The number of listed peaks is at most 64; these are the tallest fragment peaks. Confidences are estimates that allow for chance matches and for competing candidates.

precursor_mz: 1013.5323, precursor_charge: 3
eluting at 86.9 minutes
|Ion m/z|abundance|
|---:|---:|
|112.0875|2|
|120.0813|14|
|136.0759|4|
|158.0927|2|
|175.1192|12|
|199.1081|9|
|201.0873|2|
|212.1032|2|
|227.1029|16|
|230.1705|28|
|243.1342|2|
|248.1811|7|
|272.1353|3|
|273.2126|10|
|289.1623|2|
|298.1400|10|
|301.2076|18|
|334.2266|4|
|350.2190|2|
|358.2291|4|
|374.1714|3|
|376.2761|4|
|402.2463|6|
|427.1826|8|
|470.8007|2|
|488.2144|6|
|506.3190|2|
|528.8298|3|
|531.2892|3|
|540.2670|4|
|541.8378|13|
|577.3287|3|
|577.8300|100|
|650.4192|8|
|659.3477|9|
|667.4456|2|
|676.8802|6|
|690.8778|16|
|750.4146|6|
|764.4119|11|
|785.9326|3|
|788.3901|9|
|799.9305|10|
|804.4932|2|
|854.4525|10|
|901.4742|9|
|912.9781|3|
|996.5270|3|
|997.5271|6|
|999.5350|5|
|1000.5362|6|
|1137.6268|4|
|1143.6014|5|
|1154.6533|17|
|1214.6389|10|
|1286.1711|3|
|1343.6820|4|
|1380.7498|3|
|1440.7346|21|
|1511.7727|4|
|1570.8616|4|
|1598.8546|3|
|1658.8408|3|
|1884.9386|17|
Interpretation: (tmt)-APLRPGFADPEFAPEAELIEQELNR
Estimated confidence: 99%
Not ruled out: none close
Formula: C134[13C]4H213N34[15N]O42; Monoisotopic mass: 3037.5712 Da; Precursor mass error: +1.3 ppm; Matched intensity: 83%; Protein match: DUF3086 domain-containing protein (Synpcc7942_0380, Q31RA7); Residues: 161-185; Measured neutral mass: 3037.575 Da; Order taken from the database: P2-R4, P5-D9, P10-E11, E17-L18
Peak annotations:
y1 +R: 175.12
y2 +N: 289.16
y3 +L: 402.25
y4 +E: 531.29
y5 +Q: 659.35
y6 +E: 788.39
y7 +I: 901.47
y9 +EL: 1143.60
y10 +A: 1214.64
y11 +E: 1343.68
y12 +P: 1440.73
y13 +A: 1511.77
y14 +F: 1658.84
y16 +PE: 1884.94
b1 +(tmt)-A: 301.21
b4 +PLR: 667.45
b4++: 334.23
b9: 1154.65
b9++: 577.83
b11 +PE: 1380.75
b11++: 690.88
b12++ +F: 764.41
b13 +A: 1598.85
b13++: 799.93
b15++ +PE: 912.98
y1-NH3: 158.09
y2-NH3: 272.14
y8-NH3: 997.53
b4-NH3: 650.42
b6-NH3: 804.49
b9-NH3: 1137.63
a1: 273.21
a13: 1570.86
int. PE-CO: 199.11
int. EA: 201.09
int. PE: 227.10
int. EL: 243.13
int. APE: 298.14
int. PEF: 374.17
int. PEAE: 427.18
int. PGFAD: 488.21
int. PEAEL: 540.27
Imm-R-NH3: 112.09
Imm-F: 120.08
intact tag: 230.17

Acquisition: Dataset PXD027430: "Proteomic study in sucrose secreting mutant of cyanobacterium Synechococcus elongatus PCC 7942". The sample derives from Synechococcus elongatus PCC 7942 = FACHB-805. Sample details: strain: PCC 7942. Peptides were generated by digestion with trypsin. These spectra were measured on Q Exactive HF.